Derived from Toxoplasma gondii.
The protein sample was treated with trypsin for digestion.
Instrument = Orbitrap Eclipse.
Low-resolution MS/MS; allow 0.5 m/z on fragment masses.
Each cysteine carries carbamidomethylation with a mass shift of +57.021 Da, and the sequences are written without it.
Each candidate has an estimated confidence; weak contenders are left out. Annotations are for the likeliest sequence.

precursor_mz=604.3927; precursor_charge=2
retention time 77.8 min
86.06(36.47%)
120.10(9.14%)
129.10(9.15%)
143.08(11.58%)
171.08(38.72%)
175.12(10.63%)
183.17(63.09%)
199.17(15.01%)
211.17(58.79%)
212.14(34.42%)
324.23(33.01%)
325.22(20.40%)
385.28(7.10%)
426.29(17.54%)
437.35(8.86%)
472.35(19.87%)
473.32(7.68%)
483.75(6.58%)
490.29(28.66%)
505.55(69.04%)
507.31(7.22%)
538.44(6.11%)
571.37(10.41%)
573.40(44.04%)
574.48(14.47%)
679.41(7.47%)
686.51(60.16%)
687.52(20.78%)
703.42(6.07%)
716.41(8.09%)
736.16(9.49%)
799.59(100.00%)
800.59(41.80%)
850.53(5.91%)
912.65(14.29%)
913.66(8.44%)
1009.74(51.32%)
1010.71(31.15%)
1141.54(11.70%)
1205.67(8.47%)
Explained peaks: 175.12 = y1 +R; 385.28 = y3 +PL; 472.35 = y4 +S; 573.40 = y5 +T; 686.51 = y6 +L; 799.59 = y7 +I; 912.65 = y8 +I; 1009.74 = y9 +P; 505.55 = y9++; 199.17 = b2 +VV; 171.08 = a2; 86.06 = imm. L/I; 473.32 = y4 iso1; 574.48 = y5 iso1; 687.52 = y6 iso1; 800.59 = y7 iso1; 913.66 = y8 iso1; 1010.71 = y9 iso1
Peptide candidates: {"VVPIILTSPLR": "near certain"}
Precursor error: +0.7 ppm
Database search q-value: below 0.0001
Taxon: Toxoplasma gondii
Neutral mass: 1206.771 Da
Order taken from the database: P9-L10